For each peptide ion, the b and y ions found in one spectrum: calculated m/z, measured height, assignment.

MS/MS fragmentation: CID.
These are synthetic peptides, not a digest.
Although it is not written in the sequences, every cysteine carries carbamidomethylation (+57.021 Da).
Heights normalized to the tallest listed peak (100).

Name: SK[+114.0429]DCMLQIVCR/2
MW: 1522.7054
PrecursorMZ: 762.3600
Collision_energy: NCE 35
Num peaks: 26
330.177 27 b2
335.150 43 y2
338.184 3 y5^2+
394.726 1 y6^2+
425.183 1 b6^2+
434.218 100 y3
445.204 26 b3
460.246 2 y7^2+
489.213 4 b7^2+
540.262 4 y8^2+
545.755 3 b8^2+
547.302 78 y4
595.289 7 b9^2+
605.235 12 b4
675.361 92 y5
718.844 17 y10^2+
736.275 43 b5
788.445 51 y6
849.359 50 b6
919.485 26 y7
977.418 41 b7
1079.516 52 y8
1090.502 73 b8
1189.570 52 b9
1194.543 94 y9
1349.601 23 b10

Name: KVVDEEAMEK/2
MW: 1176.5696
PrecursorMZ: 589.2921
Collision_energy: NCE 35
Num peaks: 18
228.171 7 b2
276.155 5 y2
327.239 7 b3
386.198 1 b7^2+
407.196 4 y3
442.266 32 b4
478.233 14 y4
525.245 1 y9^2+
571.309 33 b5
607.276 14 y5
700.351 7 b6
736.318 51 y6
771.388 3 b7
851.345 38 y7
902.429 13 b8
950.414 100 y8
1031.471 18 b9
1049.482 68 y9

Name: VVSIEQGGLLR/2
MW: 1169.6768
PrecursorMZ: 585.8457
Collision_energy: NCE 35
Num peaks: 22
175.119 4 y1
199.144 17 b2
286.176 8 b3
288.203 10 y2
386.719 4 y7^2+
399.260 5 b4
401.287 5 y3
443.261 2 y8^2+
458.309 12 y4
486.777 38 y9^2+
515.330 31 y5
528.303 16 b5
536.311 7 y10^2+
643.389 32 y6
656.361 11 b6
713.383 5 b7
770.404 2 b8
772.431 54 y7
883.488 6 b9
885.515 17 y8
972.547 100 y9
996.572 11 b10